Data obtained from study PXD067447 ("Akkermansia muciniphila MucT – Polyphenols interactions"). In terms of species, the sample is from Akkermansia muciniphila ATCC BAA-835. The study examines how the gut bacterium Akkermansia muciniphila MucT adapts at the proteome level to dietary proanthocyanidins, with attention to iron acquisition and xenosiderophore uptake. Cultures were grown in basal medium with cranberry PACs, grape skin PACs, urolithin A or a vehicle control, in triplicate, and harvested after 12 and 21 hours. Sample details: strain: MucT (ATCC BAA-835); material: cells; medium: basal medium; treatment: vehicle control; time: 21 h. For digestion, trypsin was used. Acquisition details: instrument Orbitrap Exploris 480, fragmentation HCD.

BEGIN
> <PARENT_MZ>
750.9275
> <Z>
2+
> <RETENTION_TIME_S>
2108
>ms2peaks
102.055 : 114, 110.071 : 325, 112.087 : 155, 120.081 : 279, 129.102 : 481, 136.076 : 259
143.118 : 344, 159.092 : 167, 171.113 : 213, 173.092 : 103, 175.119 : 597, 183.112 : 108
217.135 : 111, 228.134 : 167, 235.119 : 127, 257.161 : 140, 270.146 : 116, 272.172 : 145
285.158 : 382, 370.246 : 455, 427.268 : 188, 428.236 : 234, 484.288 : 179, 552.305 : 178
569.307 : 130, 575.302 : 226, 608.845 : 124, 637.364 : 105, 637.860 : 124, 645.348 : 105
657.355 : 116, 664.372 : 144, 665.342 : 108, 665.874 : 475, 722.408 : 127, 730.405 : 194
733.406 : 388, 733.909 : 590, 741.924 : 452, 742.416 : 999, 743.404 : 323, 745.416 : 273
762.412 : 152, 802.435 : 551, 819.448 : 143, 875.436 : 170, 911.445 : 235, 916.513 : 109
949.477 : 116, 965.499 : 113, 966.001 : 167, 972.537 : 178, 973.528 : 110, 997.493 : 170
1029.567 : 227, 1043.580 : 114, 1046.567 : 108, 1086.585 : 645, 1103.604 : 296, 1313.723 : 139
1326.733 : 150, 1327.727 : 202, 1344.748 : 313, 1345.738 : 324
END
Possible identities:
- GLGGLGGGLGGLFGGRR [near certain]
Chemical formula: C65H109N23O18 | Precursor mass error: +5.6 ppm
Fragment assignments:
- imm R-NH3, 112.087
- imm F, 120.081
- a2, 143.118
- b2, 171.113
- y1, 175.119
- b3, 228.134
- a4, 257.161
- b4, 285.158
- y4-NH3, 428.236
- y12++, 552.305
- b8, 569.307
- y5-NH3, 575.302
- y13++, 608.845
- y14++, 637.364
- y14++ M+1, 637.860
- y15-NH3++, 657.355
- b9-H2O, 664.372
- y15++, 665.874
- y16++, 722.408
- p-H2O++, 741.924
- p-NH3++, 742.416
- y7-NH3, 745.416
- y8-NH3, 802.435
- y8, 819.448
- y10-NH3, 972.537
- y11-NH3, 1029.567
- y11, 1046.567
- y12-NH3, 1086.585
- y12, 1103.604
- y15-NH3, 1313.723
- b16, 1326.733
- b16 M+1, 1327.727